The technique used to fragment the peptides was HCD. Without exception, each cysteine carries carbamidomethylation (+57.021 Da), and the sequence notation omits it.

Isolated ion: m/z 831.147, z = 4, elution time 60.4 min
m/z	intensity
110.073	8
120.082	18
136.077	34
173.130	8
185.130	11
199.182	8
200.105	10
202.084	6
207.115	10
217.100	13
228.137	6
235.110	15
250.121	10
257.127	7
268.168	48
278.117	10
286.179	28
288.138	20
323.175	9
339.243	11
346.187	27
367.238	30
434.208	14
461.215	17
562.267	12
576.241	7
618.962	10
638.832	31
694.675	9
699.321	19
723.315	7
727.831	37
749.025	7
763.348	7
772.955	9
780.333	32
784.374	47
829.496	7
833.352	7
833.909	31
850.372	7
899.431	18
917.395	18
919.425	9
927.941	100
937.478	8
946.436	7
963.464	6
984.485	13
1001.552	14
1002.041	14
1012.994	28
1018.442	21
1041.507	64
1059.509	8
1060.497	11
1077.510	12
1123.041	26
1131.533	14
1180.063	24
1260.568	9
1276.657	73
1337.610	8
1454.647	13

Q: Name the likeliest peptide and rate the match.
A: FSAQQSNSLNYGGIGMVIGHEITHGFDDNGR
Probability: 0.99
Not ruled out: none in contention

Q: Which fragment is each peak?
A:
110.07  imm(H)
120.08  imm(F)
136.08  imm(Y)
200.11  int AQ
202.08  int SN
207.12  a2
217.10  b2-H2O
228.14  int LN
235.11  b2
250.12  int NY-CO
257.13  int QQ
278.12  int NY
288.14  b3-H2O
346.19  y3
434.21  b4
461.22  y4
562.27  b5
576.24  y5
618.96  y17+++
694.68  y20+++
699.32  y12++
723.32  y6
727.83  y13++
749.03  y21+++
763.35  b7
780.33  y7
784.37  y14++
833.35  b8-NH3
833.91  y15++
850.37  b8
899.43  y16++
917.40  y8
919.43  y17-NH3++
927.94  y17++
946.44  b9-NH3
963.46  b9
984.49  y18++
1012.99  y19++
1018.44  y9
1041.51  y20++
1059.51  b10-H2O
1077.51  b10
1123.04  y21++
1131.53  y10
1180.06  y22++
1260.57  y11
1454.65  y13